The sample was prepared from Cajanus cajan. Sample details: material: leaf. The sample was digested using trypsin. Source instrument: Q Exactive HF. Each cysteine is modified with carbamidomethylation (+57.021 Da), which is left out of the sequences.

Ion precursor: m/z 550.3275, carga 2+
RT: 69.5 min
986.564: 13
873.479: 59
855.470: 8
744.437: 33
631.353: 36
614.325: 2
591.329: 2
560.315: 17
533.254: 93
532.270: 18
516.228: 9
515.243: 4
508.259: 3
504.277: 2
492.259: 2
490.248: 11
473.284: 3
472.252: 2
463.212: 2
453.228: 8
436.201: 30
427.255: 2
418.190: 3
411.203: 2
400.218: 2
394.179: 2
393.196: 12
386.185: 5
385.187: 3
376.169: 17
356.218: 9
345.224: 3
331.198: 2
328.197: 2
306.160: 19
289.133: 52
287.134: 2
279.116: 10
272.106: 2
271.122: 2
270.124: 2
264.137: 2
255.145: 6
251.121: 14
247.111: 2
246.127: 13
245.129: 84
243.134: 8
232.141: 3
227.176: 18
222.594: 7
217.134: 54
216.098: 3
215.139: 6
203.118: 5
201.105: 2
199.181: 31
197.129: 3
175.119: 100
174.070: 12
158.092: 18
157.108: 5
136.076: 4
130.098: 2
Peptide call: ILEIASQLGR, high
Chemical formula: C48H86N14O15
Monoisotopic mass: 1098.6397 Da
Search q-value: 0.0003
Neutral mass: 1098.640 Da
Matched peaks:
y1-H2O 157.108
y1-NH3 158.092
y1 175.119
a2 199.181
b2 227.176
y2 232.141
int(ASQ) 287.134
y3-NH3 328.197
y3 345.224
b3 356.218
int(IASQ) 400.218
int(LEIA) 427.255
y4 473.284
y5 560.315
y6-NH3 614.325
y6 631.353
y7 744.437
y8-H2O 855.470
y8 873.479
y9 986.564